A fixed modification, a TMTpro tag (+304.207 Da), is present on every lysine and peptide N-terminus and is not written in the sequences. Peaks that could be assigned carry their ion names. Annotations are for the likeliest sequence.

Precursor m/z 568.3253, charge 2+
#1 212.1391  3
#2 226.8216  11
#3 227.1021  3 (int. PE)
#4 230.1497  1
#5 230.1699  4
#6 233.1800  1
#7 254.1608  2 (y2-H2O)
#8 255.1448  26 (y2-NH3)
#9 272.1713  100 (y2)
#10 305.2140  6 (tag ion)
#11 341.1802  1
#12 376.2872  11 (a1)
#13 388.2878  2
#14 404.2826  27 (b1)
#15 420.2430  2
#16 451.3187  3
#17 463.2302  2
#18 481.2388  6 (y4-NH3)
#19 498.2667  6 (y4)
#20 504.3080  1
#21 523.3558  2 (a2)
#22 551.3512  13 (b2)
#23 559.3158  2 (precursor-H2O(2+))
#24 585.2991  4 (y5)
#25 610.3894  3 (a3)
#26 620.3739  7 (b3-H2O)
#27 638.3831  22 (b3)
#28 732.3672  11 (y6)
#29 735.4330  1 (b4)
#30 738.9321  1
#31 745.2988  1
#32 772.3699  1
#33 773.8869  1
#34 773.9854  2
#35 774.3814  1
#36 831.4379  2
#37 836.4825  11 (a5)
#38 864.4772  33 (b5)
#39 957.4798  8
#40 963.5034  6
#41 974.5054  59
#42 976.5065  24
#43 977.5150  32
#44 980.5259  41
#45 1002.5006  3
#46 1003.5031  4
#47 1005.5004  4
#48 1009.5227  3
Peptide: VFSPEPR
Estimated confidence: very strong
Elemental formula: C46[13C]7H83N11[15N]2O14; Theoretical neutral mass: 1134.6358 Da; Protein: Methyl-accepting chemotaxis protein (trg, Q6MJZ4); Protein positions: 114-120; Neutral mass: 1134.636 Da; Order not shown by the fragments: P6-R7

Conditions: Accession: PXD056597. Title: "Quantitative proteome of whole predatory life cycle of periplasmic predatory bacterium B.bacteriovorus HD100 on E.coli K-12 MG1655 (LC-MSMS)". Sample organism: Bdellovibrio bacteriovorus HD100. Conditions of this sample: strain: HD100 and K-12 MG1655; material: cell pellet; genotype: wild type; medium: Ca/HEPES buffer. Proteins were cut into peptides with trypsin. Instrument used: Orbitrap Fusion Lumos.